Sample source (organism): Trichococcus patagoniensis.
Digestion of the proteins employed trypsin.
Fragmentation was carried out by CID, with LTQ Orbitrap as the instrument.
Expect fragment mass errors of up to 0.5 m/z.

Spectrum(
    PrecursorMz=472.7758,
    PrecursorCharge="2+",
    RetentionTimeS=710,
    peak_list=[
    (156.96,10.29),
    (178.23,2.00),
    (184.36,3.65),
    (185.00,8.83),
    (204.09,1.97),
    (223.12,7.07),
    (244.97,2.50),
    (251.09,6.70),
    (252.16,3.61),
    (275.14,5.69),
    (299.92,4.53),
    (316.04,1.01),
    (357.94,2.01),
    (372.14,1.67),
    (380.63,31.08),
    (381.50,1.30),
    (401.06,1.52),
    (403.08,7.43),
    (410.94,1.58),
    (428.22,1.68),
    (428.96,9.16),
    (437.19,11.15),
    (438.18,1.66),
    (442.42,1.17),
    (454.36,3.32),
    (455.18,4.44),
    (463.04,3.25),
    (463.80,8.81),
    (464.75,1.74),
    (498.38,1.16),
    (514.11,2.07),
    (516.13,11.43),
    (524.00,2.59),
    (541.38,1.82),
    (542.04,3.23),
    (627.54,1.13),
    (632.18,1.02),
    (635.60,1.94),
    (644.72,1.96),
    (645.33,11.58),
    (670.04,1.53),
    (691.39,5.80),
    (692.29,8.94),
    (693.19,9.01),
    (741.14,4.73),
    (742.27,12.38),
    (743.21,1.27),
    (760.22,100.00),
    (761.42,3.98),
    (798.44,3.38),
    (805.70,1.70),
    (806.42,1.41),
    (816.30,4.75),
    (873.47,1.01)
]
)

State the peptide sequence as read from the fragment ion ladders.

The precursor at m/z 472.7758 with charge 2+ has a neutral mass of 943.537 Da.

y-ion ladder, read starting at the C-terminus, from H2O plus a proton (19.018):
y? 275.14: +256.12 = possibly K/Q + K/Q
y? 403.08: +127.94 = K/Q
y? 516.13: +113.05 = L/I
y? 645.33: +129.20 = E
y? 760.22: +114.89 = D
From the last y ion to the whole peptide (MH+): 184.32 = tentatively A + L/I, or P + S, order unknown

b series from the N-terminal end, starting value H+ (1.007):
b2 185.00: +183.99 = tentatively A + L/I, or P + S, order unknown
b3 299.92: +114.92 = D
b4 428.96: +129.04 = E
b5 542.04: +113.08 = L/I
b7 741.14: +199.10 = tentatively A + K/Q, order unknown
b8 798.44: +57.30 = G
The gap from the last b ion to the whole peptide (MH+, less water) is 128.09, which corresponds to K/Q

The complement of y 275.14 lies 70.73 from b 741.14: A

These steps get as far as [gap 183.99]DEL(K/Q)AG(K/Q), leaving the gaps open. L stands for leucine or isoleucine, which have the same mass.

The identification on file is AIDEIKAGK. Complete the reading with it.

183.99 = AI (calculated 184.121)
Total: 943.534 Da calculated, 943.537 Da from the precursor.

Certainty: high, 99%
Peaks accounted for: 156.96 [a2], 185.00 [b2], 275.14 [y3], 299.92 [b3], 380.63 [y7(2+)], 403.08 [y4], 428.96 [b4], 437.19 [y8(2+)], 463.80 [prec-H2O(2+)], 514.11 [a5], 516.13 [y5], 524.00 [b5-H2O], 542.04 [b5], 645.33 [y6], 741.14 [b7], 742.27 [y7-H2O], 760.22 [y7], 761.42 [y7 iso1], 798.44 [b8]